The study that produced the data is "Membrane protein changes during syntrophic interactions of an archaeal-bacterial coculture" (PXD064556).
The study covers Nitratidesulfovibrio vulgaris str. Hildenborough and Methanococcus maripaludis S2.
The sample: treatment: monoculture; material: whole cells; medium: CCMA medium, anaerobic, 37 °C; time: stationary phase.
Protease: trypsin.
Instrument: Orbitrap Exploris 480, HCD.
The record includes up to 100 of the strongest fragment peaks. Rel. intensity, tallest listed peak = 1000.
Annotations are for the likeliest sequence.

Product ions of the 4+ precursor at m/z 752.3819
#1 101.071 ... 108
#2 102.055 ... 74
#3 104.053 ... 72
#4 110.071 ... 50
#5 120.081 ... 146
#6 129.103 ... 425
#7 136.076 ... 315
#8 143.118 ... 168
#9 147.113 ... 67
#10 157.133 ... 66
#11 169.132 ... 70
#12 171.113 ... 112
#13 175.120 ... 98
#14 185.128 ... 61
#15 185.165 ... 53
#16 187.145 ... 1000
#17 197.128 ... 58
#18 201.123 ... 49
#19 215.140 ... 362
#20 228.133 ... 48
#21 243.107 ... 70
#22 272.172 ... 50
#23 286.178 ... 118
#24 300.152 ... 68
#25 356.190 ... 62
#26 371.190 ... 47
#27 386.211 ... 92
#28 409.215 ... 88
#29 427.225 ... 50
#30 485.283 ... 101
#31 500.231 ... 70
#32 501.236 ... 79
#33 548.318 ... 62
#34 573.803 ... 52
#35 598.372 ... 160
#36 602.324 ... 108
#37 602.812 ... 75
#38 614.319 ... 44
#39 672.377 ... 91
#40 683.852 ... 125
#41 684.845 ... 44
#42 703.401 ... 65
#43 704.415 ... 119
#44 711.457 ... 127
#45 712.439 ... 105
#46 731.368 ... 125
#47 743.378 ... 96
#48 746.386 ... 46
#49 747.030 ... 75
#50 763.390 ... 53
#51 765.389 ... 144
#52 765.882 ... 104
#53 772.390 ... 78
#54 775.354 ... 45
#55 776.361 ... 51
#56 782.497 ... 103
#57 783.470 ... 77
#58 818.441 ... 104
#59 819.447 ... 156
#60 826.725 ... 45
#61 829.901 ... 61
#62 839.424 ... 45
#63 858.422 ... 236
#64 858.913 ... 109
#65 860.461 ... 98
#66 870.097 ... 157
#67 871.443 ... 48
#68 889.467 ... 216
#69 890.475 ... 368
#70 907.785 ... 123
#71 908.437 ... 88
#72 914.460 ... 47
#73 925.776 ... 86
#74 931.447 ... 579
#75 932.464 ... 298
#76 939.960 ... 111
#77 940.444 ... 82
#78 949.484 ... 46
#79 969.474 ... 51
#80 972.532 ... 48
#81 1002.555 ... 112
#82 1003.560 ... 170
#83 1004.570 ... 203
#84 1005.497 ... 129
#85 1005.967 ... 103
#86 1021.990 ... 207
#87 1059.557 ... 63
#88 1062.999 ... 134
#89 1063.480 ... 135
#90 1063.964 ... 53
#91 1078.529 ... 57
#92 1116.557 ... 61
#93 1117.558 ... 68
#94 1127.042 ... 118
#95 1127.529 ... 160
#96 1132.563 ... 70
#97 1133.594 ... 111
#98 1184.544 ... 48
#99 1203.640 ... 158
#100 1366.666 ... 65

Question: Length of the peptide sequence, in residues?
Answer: Its length is 26 residues.

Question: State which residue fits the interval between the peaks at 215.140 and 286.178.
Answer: The step is 71.038; alanine (A) has residue mass 71.037 and matches it.

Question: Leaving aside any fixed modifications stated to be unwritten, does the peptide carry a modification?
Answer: The answer is no.

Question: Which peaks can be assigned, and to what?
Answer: 175.12 y1+; 731.37 y6+; 972.53 y8+; 573.80 y10++; 1203.64 y11+; 602.32 y11++; 683.85 y12++; 765.39 y13++; 829.90 y14++; 858.42 y15++; 939.96 y16++; 1063.00 y18++; 1127.04 y19++; 870.10 y22+++; 907.79 y23+++; 931.45 y24+++; 215.14 b2+; 286.18 b3+; 197.13 b2-H2O+; 187.15 a2+; 101.07 imm. Q; 102.06 imm. E; 104.05 imm. M; 136.08 imm. Y

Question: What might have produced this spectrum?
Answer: TLAINQIKDMYGEYYGSSIKANELER
P(correct): 99%

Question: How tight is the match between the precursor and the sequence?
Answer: Expected m/z 752.3774; deviation +6.0 ppm.

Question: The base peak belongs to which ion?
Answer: At m/z 187.145 the ion is a2+, which denotes the first 2 residues (TL), charge 1+, minus CO.

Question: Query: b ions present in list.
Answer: b2 and b3.